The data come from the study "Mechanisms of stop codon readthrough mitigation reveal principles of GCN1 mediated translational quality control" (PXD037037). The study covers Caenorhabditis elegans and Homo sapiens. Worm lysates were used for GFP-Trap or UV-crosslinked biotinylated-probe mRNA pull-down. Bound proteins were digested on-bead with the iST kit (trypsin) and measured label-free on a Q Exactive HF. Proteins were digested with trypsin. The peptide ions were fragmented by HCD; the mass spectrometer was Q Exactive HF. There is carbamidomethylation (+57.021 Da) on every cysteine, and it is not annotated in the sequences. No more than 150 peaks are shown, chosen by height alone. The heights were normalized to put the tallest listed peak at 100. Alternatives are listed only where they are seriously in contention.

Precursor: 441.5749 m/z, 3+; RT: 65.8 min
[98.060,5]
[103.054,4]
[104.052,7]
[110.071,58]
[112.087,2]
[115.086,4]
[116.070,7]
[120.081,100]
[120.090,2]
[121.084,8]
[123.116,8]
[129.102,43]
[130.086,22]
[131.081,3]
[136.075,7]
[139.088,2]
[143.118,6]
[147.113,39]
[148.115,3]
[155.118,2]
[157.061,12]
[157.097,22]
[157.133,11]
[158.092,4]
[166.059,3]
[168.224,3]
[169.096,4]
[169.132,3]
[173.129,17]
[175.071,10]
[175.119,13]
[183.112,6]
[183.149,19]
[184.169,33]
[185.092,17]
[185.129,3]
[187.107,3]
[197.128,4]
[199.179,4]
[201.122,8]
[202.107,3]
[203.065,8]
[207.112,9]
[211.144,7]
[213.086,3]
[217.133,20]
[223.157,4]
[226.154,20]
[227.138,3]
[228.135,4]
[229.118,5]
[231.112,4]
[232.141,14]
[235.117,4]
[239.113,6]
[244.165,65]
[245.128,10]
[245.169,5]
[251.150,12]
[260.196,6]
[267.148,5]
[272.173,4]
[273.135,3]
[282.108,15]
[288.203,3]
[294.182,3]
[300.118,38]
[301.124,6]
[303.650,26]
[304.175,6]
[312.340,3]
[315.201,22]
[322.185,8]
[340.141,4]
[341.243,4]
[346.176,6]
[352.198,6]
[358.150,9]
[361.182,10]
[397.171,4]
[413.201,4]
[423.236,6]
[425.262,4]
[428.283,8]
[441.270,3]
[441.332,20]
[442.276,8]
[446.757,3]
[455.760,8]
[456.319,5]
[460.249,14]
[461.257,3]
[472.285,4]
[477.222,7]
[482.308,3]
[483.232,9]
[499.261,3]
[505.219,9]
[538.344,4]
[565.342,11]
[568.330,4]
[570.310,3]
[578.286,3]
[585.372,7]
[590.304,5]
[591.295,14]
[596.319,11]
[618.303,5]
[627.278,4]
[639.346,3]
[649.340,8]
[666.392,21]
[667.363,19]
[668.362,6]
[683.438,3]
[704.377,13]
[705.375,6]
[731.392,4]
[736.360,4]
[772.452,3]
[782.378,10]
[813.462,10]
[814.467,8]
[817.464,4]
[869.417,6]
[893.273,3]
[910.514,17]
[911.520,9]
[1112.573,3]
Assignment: LPSDPFTHLAPK [confident]
Formula: C62H95N15O17 | Theoretical neutral mass: 1321.7030 Da | Precursor error: -0.1 ppm | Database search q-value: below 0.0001 | Source protein: Endoribonuclease Dicer (DICER1, Q9UPY3) | Protein positions: 641-652 | Species: Homo sapiens | Neutral mass: 1321.703 Da | Order not shown by the fragments: L1-P2, S3-D4
Matched peaks: 110.071 imm H; 120.081 imm F; 121.084 imm F isotope; 129.102 y1-H2O; 130.086 y1-NH3; 147.113 y1; 148.115 y1 isotope; 183.149 a2; 211.144 b2; 226.154 y2-H2O; 227.138 y2-NH3; 244.165 y2; 245.169 y2 isotope; 282.108 PSD-H2O internal; 300.118 PSD internal; 301.124 PSD internal isotope; 315.201 y3; 322.185 HLA internal; 346.176 PFT internal; 352.198 THL internal; 397.171 PSDP internal; 413.201 b4; 423.236 THLA internal; 428.283 y4; 446.757 y8-H2O 2+; 455.760 y8 2+; 483.232 PFTH internal; 565.342 y5; 596.319 PFTHL internal; 666.392 y6; 813.462 y7; 814.467 y7 isotope; 910.514 y8; 911.520 y8 isotope; 1112.573 y10